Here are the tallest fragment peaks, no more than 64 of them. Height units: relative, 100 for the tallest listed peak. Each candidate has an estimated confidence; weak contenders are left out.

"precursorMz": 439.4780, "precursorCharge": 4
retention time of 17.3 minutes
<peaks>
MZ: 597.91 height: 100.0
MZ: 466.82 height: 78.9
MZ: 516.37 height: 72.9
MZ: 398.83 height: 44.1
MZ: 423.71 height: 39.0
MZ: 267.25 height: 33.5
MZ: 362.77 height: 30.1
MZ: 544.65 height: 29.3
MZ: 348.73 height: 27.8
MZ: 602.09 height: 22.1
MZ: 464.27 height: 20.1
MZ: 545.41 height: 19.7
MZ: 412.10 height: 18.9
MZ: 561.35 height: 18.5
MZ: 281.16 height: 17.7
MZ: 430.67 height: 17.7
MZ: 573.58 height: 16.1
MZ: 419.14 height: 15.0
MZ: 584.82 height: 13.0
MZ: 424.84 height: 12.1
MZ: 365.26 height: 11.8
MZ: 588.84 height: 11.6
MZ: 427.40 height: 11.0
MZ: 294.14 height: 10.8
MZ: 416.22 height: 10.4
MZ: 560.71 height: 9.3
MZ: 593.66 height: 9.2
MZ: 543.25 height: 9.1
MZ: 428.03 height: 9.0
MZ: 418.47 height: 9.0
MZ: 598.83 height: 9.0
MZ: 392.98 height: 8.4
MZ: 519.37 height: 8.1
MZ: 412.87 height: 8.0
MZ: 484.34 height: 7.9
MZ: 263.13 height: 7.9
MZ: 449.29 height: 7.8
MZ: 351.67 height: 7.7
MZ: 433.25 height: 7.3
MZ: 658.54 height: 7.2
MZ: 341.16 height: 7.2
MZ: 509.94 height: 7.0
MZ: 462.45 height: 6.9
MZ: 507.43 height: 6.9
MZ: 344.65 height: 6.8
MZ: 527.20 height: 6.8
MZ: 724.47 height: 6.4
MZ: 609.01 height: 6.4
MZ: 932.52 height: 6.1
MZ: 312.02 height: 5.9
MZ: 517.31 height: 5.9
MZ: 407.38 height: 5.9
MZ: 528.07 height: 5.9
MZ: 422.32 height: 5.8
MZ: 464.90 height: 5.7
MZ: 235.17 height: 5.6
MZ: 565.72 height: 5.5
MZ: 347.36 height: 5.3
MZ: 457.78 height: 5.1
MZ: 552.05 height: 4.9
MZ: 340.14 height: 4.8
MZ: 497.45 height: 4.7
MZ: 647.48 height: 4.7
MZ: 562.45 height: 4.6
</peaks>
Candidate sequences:
1. KHVPVYVTEDM[Oxidation]VGHK 99%
Modifications: oxidation on M11 | Calculated monoisotopic mass: 1753.8821 Da | Precursor mass error: +0.4 ppm | Bonds covered: 10 of 14 | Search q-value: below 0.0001
Peak annotations: 281.16 = b5(2+), 294.14 = y5(2+), 341.16 = y3, 362.77 = b6(2+), 365.26 = b3, 398.83 = y10(3+), 412.10 = b7(2+), 416.22 = y7(2+), 422.32 = y4-H2O, 462.45 = b4, 466.82 = y8(2+), 516.37 = y9(2+), 527.20 = b9(2+), 543.25 = b5-H2O or y14(3+), 561.35 = b5, 562.45 = b5 isotope, 584.82 = b10(2+), 588.84 = y10-H2O(2+), 597.91 = y10(2+), 647.48 = y11(2+), 658.54 = b11(2+), 724.47 = b6, 932.52 = y8

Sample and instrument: This sample is of Staphylococcus aureus subsp. aureus str. Newman origin. Sample conditions: strain: Newman; material: cells; medium: chemically defined medium without methionine; treatment: methionine addition after methionine deprivation; dose: 10 mM methionine; time: 60 min after methionine addition; method: Orbitrap Elite, label-free. The sample was digested using trypsin. Note that fragmentation was by CID. Fragments were measured at unit resolution, so match them within 0.5 m/z.